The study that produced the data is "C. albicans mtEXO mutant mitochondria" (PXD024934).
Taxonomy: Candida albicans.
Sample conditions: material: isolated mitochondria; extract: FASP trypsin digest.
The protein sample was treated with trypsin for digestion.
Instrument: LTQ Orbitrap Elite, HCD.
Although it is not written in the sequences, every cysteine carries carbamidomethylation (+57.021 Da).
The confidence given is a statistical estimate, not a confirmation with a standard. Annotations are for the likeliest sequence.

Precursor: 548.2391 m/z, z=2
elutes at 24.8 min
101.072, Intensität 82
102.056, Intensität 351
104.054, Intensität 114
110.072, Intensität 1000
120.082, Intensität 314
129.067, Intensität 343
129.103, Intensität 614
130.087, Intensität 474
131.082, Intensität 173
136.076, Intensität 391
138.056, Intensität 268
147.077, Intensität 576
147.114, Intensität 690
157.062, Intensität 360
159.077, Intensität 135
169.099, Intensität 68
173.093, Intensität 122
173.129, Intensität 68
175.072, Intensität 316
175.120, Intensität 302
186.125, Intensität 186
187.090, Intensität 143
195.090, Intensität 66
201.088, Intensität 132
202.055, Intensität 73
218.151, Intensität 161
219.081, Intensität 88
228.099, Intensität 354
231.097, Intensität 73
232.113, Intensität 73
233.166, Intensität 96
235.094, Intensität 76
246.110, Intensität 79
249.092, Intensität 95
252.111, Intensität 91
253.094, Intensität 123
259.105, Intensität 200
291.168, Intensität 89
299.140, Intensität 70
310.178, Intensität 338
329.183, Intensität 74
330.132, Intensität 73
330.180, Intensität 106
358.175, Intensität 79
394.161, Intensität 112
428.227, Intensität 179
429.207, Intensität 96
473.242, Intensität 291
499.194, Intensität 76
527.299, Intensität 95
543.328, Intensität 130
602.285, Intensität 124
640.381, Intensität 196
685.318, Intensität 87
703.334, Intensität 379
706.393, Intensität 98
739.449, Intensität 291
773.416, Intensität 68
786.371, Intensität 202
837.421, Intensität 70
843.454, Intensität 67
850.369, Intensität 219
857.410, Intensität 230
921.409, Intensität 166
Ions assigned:
- y1, 147.11
- y2, 310.18
- y3, 473.24
- y4, 602.29
- y5, 703.33
- y6, 850.37
- y7, 921.41
- b2, 175.07
- b3, 246.11
- y1-H2O, 129.10
- y1-NH3, 130.09
- y5-H2O, 685.32
- y6-CH4SO, 786.37
- y7-CH4SO, 857.41
- b2-H2O, 157.06
- b3-H2O, 228.10
- a2, 147.08
- TEY internal, 394.16
- Imm-E, 102.06
- Imm-M, 104.05
- Imm-Y, 136.08
Match: SSAM(+15.99)TEYYK
Conf.: 0.99
Next best: none
Modifications: oxidation on M4; Monoisotopic mass: 1094.4590 Da; Backbone bonds with an ion: 7 of 8; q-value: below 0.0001; From protein: Pyruvate dehydrogenase E1 component subunit alpha (PDA1, Q5A0Z9); Protein positions: 236-244; Neutral mass: 1094.464 Da; Order not fixed by the main ion series: none
Likely interfering peptide: GSNVVIVHGSK (2+, m/z 548.81): b3 259.11, y3 291.17, b4 358.18, y4 428.23, y5 527.30, y6 640.38, y7 739.45